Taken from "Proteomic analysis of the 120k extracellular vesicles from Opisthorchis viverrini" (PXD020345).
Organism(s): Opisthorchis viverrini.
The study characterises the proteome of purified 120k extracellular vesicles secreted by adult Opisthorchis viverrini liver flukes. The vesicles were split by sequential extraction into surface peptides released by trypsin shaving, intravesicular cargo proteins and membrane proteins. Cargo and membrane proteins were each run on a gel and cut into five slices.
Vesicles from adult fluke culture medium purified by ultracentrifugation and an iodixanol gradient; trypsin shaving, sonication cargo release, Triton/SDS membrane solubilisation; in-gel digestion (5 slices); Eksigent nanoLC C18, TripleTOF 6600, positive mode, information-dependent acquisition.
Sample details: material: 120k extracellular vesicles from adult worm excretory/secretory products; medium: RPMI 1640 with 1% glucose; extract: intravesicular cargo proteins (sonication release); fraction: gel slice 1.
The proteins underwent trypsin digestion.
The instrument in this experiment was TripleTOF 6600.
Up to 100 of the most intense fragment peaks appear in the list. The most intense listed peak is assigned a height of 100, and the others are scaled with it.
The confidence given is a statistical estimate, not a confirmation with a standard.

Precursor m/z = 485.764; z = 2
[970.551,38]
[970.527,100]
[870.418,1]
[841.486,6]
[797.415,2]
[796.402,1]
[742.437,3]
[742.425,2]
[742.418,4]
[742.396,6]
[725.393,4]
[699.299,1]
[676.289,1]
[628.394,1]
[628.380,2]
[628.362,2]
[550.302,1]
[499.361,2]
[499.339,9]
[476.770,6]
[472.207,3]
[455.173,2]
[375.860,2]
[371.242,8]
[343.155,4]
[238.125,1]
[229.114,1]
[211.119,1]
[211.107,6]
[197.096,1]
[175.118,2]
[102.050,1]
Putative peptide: (+42.01)-SVNEKPVR (highly likely, 90%)
Chemical formula: C41H71N13O14
Monoisotopic mass: 969.5243 Da
Bonds covered: 6 of 7
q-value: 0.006
Organism: Opisthorchis viverrini
Neutral mass: 969.513 Da
Stretches of unproven order: P6-V7
Labelled peaks: 175.118 -> y(1)+ | 371.242 -> y(3)+ | 499.339 -> y(4)+ | 628.380 -> y(5)+ | 742.418 -> y(6)+ | 841.486 -> y(7)+ | 229.114 -> b(2)+ | 343.155 -> b(3)+ | 472.207 -> b(4)+ | 796.402 -> b(7)+ | 725.393 -> y(6)-NH3+ | 211.107 -> b(2)-H2O+ | 455.173 -> b(4)-NH3+ | 476.770 -> p-H2O++ | 970.527 -> p+